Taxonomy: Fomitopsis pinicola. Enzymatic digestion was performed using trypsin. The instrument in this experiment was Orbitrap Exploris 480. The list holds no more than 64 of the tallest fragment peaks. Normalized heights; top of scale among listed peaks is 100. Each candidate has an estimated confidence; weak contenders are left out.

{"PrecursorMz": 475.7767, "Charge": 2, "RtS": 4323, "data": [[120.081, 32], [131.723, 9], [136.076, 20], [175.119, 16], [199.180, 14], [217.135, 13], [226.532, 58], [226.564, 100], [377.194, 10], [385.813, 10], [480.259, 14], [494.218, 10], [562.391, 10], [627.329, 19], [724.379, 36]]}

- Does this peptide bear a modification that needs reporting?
  None to report.

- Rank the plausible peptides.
  LLPFGFTR (very high)

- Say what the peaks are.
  [(120.081, "Imm-F"), (175.119, "y1"), (199.180, "a2"), (480.259, "y4"), (627.329, "y5"), (724.379, "y6")]

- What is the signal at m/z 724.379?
  m/z 724.379 is y6: the last 6 residues (PFGFTR), charge 1+.

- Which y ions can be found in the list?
  y1, y4, y5 and y6.